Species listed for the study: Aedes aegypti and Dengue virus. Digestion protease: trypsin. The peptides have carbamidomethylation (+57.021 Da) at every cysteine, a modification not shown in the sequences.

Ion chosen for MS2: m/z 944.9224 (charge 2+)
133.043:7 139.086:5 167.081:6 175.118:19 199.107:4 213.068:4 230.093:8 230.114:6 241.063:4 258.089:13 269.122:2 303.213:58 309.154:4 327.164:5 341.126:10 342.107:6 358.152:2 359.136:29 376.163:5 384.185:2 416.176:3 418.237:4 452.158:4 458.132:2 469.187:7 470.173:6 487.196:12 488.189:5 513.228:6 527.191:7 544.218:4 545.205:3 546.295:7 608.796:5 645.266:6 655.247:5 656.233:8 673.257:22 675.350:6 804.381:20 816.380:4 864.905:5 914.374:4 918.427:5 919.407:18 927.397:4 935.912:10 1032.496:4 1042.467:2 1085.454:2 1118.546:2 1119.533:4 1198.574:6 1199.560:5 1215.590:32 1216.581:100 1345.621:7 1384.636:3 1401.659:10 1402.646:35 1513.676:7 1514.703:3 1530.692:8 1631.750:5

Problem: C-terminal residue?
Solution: R = arginine.

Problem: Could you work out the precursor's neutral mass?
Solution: With 1.00728 as the proton mass, (m/z − 1.00728) × 2 = 1887.830 Da.

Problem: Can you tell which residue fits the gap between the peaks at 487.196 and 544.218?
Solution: The step is 57.022; glycine (G) has residue mass 57.021 and matches it.

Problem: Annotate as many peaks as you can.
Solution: 175.118: y1 +R, 303.213: y2 +K, 418.237: y3 +D, 546.295: y4 +Q, 675.350: y5 +E, 804.381: y6 +E, 919.407: y7 +N(+0.98), 1032.496: y8 +L, 1119.533: y9 +S, 1216.581: y10 +P, 608.796: y10²⁺, 1345.621: y11 +E, 1402.646: y12 +G, 1530.692: y13 +Q, 1631.750: y14 +T, 816.380: y14²⁺, 864.905: y15²⁺ +P, 258.089: b2 +CP, 359.136: b3 +T, 487.196: b4 +Q, 544.218: b5 +G, 673.257: b6 +E, 1085.454: b10, 1198.574: y10-H2O, 1199.560: y10-NH3, 1384.636: y12-H2O, 1513.676: y13-NH3, 341.126: b3-H2O, 469.187: b4-H2O, 470.173: b4-NH3, 527.191: b5-NH3, 655.247: b6-H2O, 656.233: b6-NH3, 133.043: a1, 230.093: a2, 645.266: a6, 935.912: precursor-H2O²⁺, 199.107: int PT, 230.114: int TQ, 309.154: int PTQ-H2O, 327.164: int PTQ, 384.185: int PTQG, 416.176: int TQGE, 513.228: int PTQGE

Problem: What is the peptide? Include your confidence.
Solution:
- CPTQGEPSLN(+0.98)EEQDKR	99%

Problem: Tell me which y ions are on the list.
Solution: y1, y2, y3, y4, y5, y6, y7, y8, y9, y10, y11, y12, y13, y14 and y15.

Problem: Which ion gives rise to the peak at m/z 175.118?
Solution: The annotation at m/z 175.118 is y1, which stands for the last residue (R), charge 1+.